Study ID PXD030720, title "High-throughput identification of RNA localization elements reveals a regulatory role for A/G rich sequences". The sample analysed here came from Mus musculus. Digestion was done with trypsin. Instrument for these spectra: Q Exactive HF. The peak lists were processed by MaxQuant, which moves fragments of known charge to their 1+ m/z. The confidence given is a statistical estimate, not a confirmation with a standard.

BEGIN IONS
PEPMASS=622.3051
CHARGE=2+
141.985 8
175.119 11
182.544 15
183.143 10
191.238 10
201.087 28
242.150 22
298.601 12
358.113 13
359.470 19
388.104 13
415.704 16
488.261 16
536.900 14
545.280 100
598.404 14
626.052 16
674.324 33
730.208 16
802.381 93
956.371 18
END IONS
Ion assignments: 175.119 [y1 +R] | 488.261 [y4 +GQQ] | 545.280 [y5 +G] | 674.324 [y6 +E] | 802.381 [y7 +Q] | 201.087 [b2 +EA] | 242.150 [LQ internal]
Matches:
* EALQQEGGQQR	near certain
Calculated mass: 1242.5953 Da | Mass error: +0.3 ppm | Matched intensity: 61% | Bonds covered: 6 of 10 | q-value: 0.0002 | Protein: Golgin subfamily A member 4 (Golga4, Q91VW5) | Species: Mus musculus | Order not shown by the fragments: E1-A2, L3-Q4, G8-Q10